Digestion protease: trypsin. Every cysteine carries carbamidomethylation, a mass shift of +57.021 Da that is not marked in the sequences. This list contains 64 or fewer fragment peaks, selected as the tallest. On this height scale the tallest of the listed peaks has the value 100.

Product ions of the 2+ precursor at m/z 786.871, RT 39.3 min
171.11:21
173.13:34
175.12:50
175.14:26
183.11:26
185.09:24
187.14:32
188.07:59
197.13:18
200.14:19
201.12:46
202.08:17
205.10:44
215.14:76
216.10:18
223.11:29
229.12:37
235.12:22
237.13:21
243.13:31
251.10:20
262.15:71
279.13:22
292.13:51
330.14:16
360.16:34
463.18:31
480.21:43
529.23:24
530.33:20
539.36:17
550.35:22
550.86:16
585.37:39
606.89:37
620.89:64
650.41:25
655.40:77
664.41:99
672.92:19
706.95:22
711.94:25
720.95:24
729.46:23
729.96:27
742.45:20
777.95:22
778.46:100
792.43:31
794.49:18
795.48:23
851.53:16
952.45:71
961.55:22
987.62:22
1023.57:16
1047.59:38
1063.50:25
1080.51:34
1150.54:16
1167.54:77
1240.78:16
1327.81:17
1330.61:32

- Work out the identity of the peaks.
  y1 +R = 175.12 | y4 +ELI = 530.33 | y6 +FD = 792.43 | y7 +C = 952.45 | y8 +Q = 1080.51 | y9 +S = 1167.54 | y10 +Y = 1330.61 | b2 +EL = 243.13 | y8-NH3 = 1063.50 | y9-NH3 = 1150.54 | a2 = 215.14

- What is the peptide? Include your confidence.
  ELYSQCFDELIR
Match confidence: 0.99
Could also be: none close

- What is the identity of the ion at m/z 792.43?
  m/z 792.43 is labelled y6, which refers to the last 6 residues (FDELIR), charge 1+.

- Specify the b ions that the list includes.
  b2.